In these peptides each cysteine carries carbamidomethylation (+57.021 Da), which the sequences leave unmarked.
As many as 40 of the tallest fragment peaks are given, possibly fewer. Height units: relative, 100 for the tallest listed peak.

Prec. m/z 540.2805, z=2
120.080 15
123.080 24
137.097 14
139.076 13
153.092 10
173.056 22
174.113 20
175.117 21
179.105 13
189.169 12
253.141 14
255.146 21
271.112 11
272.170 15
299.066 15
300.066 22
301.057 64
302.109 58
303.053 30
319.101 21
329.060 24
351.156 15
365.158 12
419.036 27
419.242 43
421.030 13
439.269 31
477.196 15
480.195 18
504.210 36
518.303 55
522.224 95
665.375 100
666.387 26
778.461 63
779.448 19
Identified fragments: immonium F (120.080); b2 (173.056); y1 (175.117); y2-NH3 (255.146); y2 (272.170); y3 (419.242); y4 (518.303); y5 (665.375); y6 (778.461)
Ranking:
#1 DGELFVFPR, 0.99
Modified residues: none
Chemical formula: C51H74N12O14
Calculated mass: 1078.5447 Da
Error: +1.6 ppm
Backbone bonds with an ion: 7 of 8

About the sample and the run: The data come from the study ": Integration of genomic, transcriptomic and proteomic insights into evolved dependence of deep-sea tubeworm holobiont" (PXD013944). Sample details: organism: Paraescarpia echinospica with endosymbiont; material: trophosome; setting: deep-sea cold seep. The proteins were cleaved with trypsin. MS used: LTQ Orbitrap.